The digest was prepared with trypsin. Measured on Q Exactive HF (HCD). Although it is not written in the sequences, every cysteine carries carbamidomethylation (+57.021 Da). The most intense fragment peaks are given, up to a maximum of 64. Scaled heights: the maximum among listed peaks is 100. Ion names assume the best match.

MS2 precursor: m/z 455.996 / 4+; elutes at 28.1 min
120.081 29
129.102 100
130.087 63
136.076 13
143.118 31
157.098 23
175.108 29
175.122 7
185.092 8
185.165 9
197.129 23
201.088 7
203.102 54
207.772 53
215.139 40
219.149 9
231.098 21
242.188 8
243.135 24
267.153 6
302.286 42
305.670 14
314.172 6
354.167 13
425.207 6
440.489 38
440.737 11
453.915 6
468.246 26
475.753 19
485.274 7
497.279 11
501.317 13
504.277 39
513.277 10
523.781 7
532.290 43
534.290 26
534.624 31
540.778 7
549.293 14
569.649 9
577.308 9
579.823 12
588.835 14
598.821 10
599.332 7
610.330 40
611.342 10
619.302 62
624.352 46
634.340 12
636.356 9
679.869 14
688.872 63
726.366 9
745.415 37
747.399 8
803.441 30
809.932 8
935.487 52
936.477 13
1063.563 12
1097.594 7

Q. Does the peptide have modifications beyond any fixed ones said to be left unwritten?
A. No, nothing to report.

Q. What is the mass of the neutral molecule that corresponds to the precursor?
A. A neutral mass of 1819.955 Da follows from (m/z − 1.00728) × 4.

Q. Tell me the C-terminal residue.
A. R = arginine.

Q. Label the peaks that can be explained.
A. [(175.122, "y1"), (504.277, "y4"), (619.302, "y5"), (747.399, "y6"), (935.487, "y8"), (468.246, "y8++"), (1063.563, "y9"), (532.290, "y9++"), (588.835, "y10++"), (624.352, "y11++"), (688.872, "y12++"), (745.415, "y13++"), (497.279, "y13+++"), (809.932, "y14++"), (203.102, "b2"), (523.781, "y9-NH3++"), (579.823, "y10-H2O++"), (679.869, "y12-H2O++"), (185.092, "b2-H2O"), (175.108, "a2"), (314.172, "int LEA")]

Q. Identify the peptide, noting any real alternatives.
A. TTELEALKSTKDSLER [high]

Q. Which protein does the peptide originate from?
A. Neurofilament heavy polypeptide (NEFH, P12036), residues 329 to 344.

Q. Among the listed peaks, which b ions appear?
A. b2.